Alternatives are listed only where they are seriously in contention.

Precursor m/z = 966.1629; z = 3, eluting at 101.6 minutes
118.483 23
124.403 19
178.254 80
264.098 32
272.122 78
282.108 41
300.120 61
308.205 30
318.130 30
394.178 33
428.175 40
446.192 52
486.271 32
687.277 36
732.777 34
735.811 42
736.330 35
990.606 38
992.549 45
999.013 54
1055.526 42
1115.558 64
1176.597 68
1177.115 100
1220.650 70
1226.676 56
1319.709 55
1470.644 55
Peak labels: {"992.549": "y9", "1220.650": "y11", "1319.709": "y12", "999.013": "y19²⁺", "1176.597": "y23²⁺", "318.130": "b3", "446.192": "b4", "300.120": "b3-H2O", "428.175": "b4-H2O"}
Putative peptide: (+42.01)-SSTQVGNALSSSTTTLVDLSNSTVTQKK
Posterior probability: 90%
Explained intensity: 35%
Cleavages seen: 7 of 27
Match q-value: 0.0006

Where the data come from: Yeast (Saccharomyces cerevisiae) strains expressing HA-tagged Tom40 or a Tom40-18 variant were compared with a pdr5-deletion strain carrying the empty p426-ADH vector, four replicates each. The design likely probes proteins associated with the mitochondrial outer membrane translocase Tom40. Peptides were generated by digestion with trypsin. Fragmented by HCD.